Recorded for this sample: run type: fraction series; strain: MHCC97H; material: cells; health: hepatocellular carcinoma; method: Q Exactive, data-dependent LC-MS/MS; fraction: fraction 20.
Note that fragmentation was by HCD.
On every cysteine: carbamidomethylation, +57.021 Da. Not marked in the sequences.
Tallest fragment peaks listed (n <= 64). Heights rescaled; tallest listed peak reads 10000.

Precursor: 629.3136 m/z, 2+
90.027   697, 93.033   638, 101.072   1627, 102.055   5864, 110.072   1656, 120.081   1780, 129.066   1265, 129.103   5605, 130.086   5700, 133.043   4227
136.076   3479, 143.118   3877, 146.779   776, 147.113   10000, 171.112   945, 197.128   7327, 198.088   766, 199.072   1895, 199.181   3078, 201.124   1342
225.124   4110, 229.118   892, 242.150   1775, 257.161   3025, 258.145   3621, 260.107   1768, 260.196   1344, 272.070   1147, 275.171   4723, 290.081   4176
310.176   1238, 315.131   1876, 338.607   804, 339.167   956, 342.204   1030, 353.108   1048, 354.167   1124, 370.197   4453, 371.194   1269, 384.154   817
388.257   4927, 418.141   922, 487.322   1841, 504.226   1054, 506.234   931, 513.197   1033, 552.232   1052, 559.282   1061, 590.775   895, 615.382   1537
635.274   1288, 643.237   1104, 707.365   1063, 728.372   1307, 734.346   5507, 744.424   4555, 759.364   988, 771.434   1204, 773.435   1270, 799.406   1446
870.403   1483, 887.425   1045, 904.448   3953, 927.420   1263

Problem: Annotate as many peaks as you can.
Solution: {"y1 +K": 147.113, "y2 +Q": 275.171, "y3 +L": 388.257, "y4 +V": 487.322, "y5 +Q": 615.382, "y6 +E": 744.424, "y7 +C": 904.448, "b2 +(-17.03)-QL": 225.124, "b3 +E": 354.167, "b5 +CE": 643.237, "y1-H2O": 129.103, "y1-NH3": 130.086, "y2-H2O": 257.161, "y2-NH3": 258.145, "y7-NH3": 887.425, "a2": 197.128, "int. CEQ": 418.141, "imm(Q)": 101.072, "imm(E)": 102.055, "imm(C(cam))": 133.043}

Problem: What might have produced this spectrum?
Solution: (-17.03)-QLECEQVLQK
Confidence in the match: 0.99

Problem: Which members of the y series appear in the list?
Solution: y1, y2, y3, y4, y5, y6 and y7.